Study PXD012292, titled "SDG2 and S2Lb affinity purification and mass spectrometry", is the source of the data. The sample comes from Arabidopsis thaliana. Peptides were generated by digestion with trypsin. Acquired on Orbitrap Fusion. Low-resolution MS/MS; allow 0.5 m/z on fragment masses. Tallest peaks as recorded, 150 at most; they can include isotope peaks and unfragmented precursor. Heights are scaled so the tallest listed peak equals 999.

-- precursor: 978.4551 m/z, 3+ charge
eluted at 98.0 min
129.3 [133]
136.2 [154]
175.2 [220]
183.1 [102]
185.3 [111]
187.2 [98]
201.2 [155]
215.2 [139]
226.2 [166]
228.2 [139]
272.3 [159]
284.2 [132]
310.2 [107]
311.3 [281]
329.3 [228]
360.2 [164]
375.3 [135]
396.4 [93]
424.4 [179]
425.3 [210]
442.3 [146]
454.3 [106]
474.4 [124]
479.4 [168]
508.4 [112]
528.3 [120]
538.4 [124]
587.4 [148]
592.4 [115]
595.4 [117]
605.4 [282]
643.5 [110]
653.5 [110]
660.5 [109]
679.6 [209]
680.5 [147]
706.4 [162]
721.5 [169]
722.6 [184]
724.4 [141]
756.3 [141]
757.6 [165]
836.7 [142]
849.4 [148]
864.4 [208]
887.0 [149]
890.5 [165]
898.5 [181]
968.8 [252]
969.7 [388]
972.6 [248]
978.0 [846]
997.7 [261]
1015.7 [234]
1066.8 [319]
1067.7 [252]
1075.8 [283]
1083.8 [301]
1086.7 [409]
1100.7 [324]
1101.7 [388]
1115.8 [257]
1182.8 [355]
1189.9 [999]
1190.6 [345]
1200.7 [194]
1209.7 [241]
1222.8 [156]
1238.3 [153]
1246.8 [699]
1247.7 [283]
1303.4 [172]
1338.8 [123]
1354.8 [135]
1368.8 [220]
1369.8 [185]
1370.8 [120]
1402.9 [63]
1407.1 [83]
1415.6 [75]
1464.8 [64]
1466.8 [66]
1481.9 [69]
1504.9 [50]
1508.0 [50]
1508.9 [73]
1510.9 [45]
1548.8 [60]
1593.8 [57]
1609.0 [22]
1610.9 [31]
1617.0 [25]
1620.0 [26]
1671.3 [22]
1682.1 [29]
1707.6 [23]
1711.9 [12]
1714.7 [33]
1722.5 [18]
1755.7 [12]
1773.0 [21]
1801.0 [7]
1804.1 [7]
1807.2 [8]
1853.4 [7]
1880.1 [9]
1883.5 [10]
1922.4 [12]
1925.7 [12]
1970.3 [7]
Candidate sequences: {"GGLTINPDFFVDFGDEPDGPSLAHEMR": "weak", "GGLTLNPDFFVDFGDEPDGP[+15.9949]ALAHEMR": "very weak", "GGLTLNPDFFVDFGDEPDGPALAHEM[+15.9949]R": "very weak"}
Precursor neutral mass: 2932.343 Da
Explained peaks for the first candidate:
m/z 175.2: y1
m/z 643.5: y5
m/z 1209.7: y11
m/z 605.4: y11 2+
m/z 1338.8: y12
m/z 1510.9: y14
m/z 1773.0: y16
m/z 887.0: y16 2+
m/z 1083.8: y19 2+
m/z 1189.9: y21 2+
m/z 1246.8: y22 2+
m/z 1303.4: y23 2+
m/z 228.2: b3
m/z 329.3: b4
m/z 442.3: b5
m/z 653.5: b7
m/z 311.3: b4-H2O
m/z 424.4: b5-H2O
m/z 538.4: b6-H2O
m/z 898.5: b9-NH3
m/z 756.3: y14 2+ or y6
m/z 997.7: y9 or b19 2+
m/z 972.6: precursor-H2O 3+